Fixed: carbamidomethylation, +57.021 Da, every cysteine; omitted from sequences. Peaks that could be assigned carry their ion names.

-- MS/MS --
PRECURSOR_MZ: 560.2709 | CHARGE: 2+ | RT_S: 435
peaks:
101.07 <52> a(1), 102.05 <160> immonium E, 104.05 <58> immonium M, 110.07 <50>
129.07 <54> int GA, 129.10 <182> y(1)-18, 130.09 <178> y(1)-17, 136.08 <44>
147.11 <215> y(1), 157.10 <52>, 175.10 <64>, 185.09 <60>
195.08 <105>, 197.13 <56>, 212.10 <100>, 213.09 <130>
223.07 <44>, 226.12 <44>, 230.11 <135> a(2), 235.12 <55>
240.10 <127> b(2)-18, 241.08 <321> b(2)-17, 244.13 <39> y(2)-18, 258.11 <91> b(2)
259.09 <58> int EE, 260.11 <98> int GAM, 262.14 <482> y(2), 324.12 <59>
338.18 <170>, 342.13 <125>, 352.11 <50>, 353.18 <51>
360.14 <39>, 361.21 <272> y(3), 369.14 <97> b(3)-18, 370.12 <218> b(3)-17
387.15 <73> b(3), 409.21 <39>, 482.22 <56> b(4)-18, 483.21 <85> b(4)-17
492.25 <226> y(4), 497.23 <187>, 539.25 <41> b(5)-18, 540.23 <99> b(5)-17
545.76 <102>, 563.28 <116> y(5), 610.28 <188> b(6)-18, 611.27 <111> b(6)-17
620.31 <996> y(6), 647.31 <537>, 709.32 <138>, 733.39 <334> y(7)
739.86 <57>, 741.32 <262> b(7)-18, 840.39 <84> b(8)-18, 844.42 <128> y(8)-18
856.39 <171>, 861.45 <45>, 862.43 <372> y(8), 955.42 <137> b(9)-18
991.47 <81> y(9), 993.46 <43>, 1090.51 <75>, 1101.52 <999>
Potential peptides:
  QEELGAMVDK (confidence 99%)
Theoretical neutral mass: 1118.5278 Da | Bond coverage: 9 of 9 | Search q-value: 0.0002 | Precursor neutral mass: 1118.527 Da | Order not fixed by the main ion series: none

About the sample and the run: The sample was digested using trypsin. The instrument was Orbitrap Fusion Lumos.